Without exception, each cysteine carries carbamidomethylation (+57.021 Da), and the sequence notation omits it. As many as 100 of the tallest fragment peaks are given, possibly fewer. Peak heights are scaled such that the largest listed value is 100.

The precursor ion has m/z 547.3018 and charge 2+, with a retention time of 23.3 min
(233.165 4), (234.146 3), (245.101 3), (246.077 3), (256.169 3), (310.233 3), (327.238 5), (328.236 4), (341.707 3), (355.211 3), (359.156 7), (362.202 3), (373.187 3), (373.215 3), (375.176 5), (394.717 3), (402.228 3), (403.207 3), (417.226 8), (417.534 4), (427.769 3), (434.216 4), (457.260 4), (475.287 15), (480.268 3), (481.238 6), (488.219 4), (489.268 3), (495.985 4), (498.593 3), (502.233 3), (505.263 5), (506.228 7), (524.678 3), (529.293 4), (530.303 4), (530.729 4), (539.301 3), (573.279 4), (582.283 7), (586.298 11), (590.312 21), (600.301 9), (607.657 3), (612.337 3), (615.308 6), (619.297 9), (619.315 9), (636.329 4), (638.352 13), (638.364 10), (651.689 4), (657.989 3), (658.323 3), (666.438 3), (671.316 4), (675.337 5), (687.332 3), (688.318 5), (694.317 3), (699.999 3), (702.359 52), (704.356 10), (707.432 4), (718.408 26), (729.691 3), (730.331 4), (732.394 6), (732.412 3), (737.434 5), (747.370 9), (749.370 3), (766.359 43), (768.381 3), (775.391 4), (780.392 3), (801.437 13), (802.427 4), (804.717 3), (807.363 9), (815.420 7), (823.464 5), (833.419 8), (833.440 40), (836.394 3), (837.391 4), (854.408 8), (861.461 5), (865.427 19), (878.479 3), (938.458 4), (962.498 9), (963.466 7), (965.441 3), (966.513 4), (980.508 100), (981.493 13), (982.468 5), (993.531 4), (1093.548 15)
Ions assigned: 980.508 y8, 833.440 y7, 718.408 y6, 590.312 y5, 475.287 y4, 619.315 b5, 962.498 y8-H2O, 417.226 y7++, 359.156 DKD internal, 815.420 y7-H2O, 963.466 y8-NH3, 506.228 FDKD internal, 732.394 b6, 573.279 y5-NH3, 233.165 a2, 362.202 y3, 234.146 y2
Proposed peptides:
1. IFDKDLQSK [99%]
Chemical formula: C49H80N12O16 | Theoretical neutral mass: 1092.5815 Da | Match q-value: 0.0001 | Protein: Aspartate--tRNA ligase (aspS, A0A3M7L5V3) | Position in protein: 487-495 | Neutral mass: 1092.589 Da | Residues the ladder does not order: S8-K9

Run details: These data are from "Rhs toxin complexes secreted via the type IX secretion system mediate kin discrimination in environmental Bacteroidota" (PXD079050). The sample comes from Chryseobacterium nematophagum. The sample: material: culture supernatant (secreted proteins); time: overnight culture; extract: TCA precipitation. The peptides come from proteins digested with trypsin. The instrument used was timsTOF HT.